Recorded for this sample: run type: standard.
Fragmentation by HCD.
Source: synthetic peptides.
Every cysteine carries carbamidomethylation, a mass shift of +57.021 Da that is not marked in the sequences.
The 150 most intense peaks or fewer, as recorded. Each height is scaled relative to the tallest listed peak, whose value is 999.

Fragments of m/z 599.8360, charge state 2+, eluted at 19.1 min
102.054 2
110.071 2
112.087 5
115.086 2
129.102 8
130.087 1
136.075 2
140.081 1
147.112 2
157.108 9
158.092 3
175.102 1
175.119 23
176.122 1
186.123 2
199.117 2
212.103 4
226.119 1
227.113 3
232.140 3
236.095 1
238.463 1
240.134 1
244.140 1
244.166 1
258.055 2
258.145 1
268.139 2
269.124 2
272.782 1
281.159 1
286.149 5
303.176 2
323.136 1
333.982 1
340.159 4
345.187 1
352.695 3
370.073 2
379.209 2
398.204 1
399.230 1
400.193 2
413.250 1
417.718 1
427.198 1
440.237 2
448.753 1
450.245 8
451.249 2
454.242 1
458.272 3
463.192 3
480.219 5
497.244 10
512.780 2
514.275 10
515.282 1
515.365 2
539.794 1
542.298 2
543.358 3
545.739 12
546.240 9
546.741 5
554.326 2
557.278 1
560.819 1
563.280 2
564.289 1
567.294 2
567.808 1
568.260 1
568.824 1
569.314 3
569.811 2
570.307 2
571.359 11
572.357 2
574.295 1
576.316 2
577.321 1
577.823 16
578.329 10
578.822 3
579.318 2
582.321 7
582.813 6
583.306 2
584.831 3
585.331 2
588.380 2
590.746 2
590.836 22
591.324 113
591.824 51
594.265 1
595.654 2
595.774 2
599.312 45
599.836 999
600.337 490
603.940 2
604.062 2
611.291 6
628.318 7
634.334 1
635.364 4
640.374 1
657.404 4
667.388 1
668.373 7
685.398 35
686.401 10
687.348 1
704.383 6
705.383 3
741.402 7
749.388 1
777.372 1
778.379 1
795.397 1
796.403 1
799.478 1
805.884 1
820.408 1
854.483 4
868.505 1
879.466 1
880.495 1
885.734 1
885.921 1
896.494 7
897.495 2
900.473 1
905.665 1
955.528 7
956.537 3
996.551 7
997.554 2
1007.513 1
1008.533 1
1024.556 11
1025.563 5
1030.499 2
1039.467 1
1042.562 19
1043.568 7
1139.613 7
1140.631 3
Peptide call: RSTLLNPNQR
Confidence: 0.99
Molecular formula: C49H87N19O16
Calculated mass: 1197.6578 Da
Matched intensity: 87%
Measured neutral mass: 1197.657 Da
Stretches of unproven order: P7-N8
What each peak is:
  112.087 imm(R-NH3)
  157.108 y1-H2O
  158.092 y1-NH3
  175.119 y1
  176.122 y1 M+1
  212.103 internal NP
  227.113 b2-NH3
  244.140 b2
  286.149 y2-NH3
  303.176 y2
  340.159 internal PNQ
  345.187 b3
  400.193 y3-NH3
  440.237 b8-NH3++
  448.753 b8++
  458.272 b4
  497.244 y4-NH3
  512.780 b9++
  514.275 y4
  515.282 y4 M+1
  543.358 a5
  554.326 b5-NH3
  571.359 b5
  572.357 b5 M+1
  590.836 precursor-H2O++
  591.324 precursor-NH3++
  591.824 precursor-NH3++ M+1
  599.836 precursor++
  600.337 precursor++ M+1
  611.291 y5-NH3
  628.318 y5
  657.404 a6
  667.388 b6-H2O
  668.373 b6-NH3
  685.398 b6
  686.401 b6 M+1
  741.402 y6
  854.483 y7
  868.505 a8
  879.466 b8-NH3
  896.494 b8
  897.495 b8 M+1
  955.528 y8
  956.537 y8 M+1
  996.551 a9
  997.554 a9 M+1
  1024.556 b9
  1025.563 b9 M+1
  1042.562 y9
  1043.568 y9 M+1